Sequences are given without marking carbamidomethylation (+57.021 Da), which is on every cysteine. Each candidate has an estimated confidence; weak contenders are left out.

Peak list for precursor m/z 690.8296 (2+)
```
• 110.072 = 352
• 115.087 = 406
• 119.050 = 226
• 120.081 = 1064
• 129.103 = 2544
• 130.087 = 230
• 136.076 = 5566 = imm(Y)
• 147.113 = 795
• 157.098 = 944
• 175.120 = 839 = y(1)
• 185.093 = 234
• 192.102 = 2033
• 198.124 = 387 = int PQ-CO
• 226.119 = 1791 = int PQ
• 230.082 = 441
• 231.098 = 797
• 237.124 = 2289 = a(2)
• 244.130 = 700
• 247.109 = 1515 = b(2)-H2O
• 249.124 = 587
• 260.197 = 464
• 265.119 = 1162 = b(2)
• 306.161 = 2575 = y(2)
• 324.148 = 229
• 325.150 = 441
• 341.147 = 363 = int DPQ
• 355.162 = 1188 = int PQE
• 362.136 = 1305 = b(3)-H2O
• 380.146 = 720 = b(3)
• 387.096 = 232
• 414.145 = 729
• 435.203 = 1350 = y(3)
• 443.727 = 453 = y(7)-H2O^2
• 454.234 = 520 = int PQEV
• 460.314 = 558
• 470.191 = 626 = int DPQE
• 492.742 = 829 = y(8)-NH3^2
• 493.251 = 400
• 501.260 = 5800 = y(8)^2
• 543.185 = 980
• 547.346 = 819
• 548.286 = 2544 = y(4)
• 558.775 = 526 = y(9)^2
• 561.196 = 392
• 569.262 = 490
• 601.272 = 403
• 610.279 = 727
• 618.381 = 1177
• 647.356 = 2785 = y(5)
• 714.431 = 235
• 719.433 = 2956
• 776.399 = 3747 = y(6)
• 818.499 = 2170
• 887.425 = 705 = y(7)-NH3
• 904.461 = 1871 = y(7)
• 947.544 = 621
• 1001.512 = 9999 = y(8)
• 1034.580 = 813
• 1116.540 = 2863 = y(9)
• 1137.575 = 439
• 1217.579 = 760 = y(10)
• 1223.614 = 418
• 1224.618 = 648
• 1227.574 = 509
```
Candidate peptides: {"YTDPQEVLEMR": "99%"}
Mods: none
Formula: C59H93N15O21S
Monoisotopic mass: 1379.6391 Da
Mass error: +4.0 ppm
Intensity explained: 66%
Cleavages seen: 10 of 10
Protein's organism: Homo sapiens
Order not fixed by the main ion series: none

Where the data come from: Material from Homo sapiens was analysed. Fragmentation was done with HCD.